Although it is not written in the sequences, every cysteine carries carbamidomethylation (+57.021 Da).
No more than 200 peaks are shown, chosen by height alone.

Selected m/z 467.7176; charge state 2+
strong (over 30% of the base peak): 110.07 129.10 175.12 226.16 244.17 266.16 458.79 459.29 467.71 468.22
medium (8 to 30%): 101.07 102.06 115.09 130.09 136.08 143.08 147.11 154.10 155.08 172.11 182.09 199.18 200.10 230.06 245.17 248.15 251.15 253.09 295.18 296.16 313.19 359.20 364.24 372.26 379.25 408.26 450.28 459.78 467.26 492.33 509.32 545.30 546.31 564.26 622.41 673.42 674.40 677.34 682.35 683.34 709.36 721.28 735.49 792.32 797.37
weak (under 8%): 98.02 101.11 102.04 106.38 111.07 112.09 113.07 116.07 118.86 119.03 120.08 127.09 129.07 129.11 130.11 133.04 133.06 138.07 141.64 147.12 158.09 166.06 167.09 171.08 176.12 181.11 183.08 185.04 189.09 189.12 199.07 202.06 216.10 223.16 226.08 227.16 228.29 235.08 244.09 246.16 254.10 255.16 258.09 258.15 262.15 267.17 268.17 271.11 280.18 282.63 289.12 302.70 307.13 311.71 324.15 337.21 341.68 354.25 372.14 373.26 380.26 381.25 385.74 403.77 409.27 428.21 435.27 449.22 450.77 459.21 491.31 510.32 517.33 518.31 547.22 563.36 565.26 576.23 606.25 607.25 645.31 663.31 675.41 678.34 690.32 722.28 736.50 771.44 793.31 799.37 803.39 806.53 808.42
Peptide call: HN(deam)HWPSR
Certainty: very weak
Neutral mass: 933.421 Da
Ion assignments:
m/z 175.12: y1
m/z 262.15: y2
m/z 359.20: y3
m/z 682.35: y5
m/z 341.68: y5++
m/z 797.37: y6
m/z 253.09: b2
m/z 576.23: b4
m/z 158.09: y1-NH3
m/z 235.08: b2-H2O
m/z 372.14: b3-H2O
m/z 459.21: precursor-NH3++
m/z 110.07: H immonium
m/z 112.09: R-NH3 immonium
m/z 129.11: R immonium
m/z 111.07: H immonium 13C
m/z 176.12: y1 13C
m/z 254.10: b2 13C
m/z 683.34: y5 13C

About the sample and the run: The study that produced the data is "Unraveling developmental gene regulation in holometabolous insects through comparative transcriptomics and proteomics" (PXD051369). Species sampled: Bombyx mori. Experimental condition: material: whole animal; time: egg, freshly laid (white); stage: egg. Protease for the digest: trypsin. MS/MS on Orbitrap Exploris 480, fragmentation by HCD.